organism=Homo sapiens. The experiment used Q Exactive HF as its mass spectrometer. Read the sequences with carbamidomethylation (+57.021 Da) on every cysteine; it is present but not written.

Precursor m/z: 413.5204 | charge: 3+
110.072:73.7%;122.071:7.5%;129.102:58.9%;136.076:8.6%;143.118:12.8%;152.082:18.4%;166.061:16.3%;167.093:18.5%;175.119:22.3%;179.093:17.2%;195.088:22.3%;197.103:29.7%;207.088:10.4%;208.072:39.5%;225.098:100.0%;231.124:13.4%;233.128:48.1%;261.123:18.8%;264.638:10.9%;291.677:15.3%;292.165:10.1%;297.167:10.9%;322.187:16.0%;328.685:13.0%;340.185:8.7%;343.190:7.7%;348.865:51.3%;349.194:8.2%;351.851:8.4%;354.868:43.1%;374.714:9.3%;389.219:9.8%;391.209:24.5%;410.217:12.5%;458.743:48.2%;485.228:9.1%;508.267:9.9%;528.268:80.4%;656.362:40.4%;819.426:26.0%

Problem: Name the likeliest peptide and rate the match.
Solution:
1) SHPYKHS(ph)FR (0.99)

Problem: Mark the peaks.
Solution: y1 at 175.119 | y2 at 322.187 | b2 at 225.098 | b4 at 485.228 | y3-H3PO4 at 391.209 | y4-H3PO4 at 528.268 | y4-H3PO4++ at 264.638 | y5-H3PO4 at 656.362 | y5-H3PO4++ at 328.685 | y6-H3PO4 at 819.426 | y6-H3PO4++ at 410.217 | y7-H3PO4++ at 458.743 | b2-H2O at 207.088 | a2 at 197.103 | internal PY-CO at 233.128 | internal PY at 261.123 | internal YK at 292.165 | internal PYK at 389.219 | immonium H at 110.072 | immonium Y at 136.076

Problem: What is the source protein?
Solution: Protein POLR1D, isoform 2 (POLR1D, P0DPB5), residues 88 to 96.

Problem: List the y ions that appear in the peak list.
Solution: y1 and y2.